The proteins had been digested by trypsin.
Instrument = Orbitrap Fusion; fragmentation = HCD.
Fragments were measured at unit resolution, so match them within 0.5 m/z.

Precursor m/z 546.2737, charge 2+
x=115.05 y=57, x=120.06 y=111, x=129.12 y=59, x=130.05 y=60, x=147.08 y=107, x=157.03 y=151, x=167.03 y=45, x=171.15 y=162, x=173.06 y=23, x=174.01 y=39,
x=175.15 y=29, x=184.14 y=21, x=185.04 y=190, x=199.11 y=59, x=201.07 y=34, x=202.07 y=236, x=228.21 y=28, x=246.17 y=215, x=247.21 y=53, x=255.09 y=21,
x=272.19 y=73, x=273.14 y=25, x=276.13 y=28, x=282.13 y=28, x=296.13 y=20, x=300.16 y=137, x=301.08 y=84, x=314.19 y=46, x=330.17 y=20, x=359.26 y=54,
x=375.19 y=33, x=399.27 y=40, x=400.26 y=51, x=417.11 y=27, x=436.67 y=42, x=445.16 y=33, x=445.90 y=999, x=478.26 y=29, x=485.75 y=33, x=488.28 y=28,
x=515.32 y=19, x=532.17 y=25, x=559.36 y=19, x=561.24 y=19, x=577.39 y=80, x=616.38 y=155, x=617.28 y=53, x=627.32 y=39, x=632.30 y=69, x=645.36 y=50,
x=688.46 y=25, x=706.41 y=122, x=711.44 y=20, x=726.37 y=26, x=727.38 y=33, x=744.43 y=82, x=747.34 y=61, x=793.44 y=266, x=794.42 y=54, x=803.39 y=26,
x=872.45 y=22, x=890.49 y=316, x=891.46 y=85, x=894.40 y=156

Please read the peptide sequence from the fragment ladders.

A neutral mass of 1090.533 Da follows from the precursor at m/z 546.2737 with charge 2+.

y ladder from the C-terminus, baseline water + proton = 19.018:
y1 147.08: +128.06 = K/Q
y2 246.17: +99.09 = V
y3 359.26: +113.09 = L/I
y5 577.39: +218.13 = possibly A + F, or A + M(+15.99), or M + S (order not shown)
y6 706.41: +129.02 = E
y7 793.44: +87.03 = S
y8 890.49: +97.05 = P
Intact peptide (MH+) less the final y ion: 201.05 = possibly N + S (order not shown)

From a start of one proton (1.007), the b ions read from the N-terminal end:
b2 202.07: +201.06 = possibly N + S (order not shown)
b(n) 515.32: +313.25 = residues not identified by this step

Together the steps give [gap 201.06]PSE[gap 218.13]LV(K/Q), with each open stretch written as its mass. L = Leu or Ile.

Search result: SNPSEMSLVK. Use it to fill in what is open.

SN weighs 201.075, for the gap of 201.06.
MS weighs 218.073, for the gap of 218.13.
Total: 1090.533 Da calculated, 1090.533 Da from the precursor.

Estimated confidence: very strong, 99%
Assignments: y1 147.08, y2 246.17, y3 359.26, y5 577.39, y6 706.41, y7 793.44, y8 890.49, y8++ 445.90, b2 202.07, b5 515.32, y1-H2O 129.12, y1-NH3 130.05, y2-H2O 228.21, y5-H2O 559.36, y6-H2O 688.46, y8-H2O 872.45, b2-H2O 184.14, b2-NH3 185.04, b3-NH3 282.13, a2 174.01, y7 13C 794.42, y8 13C 891.46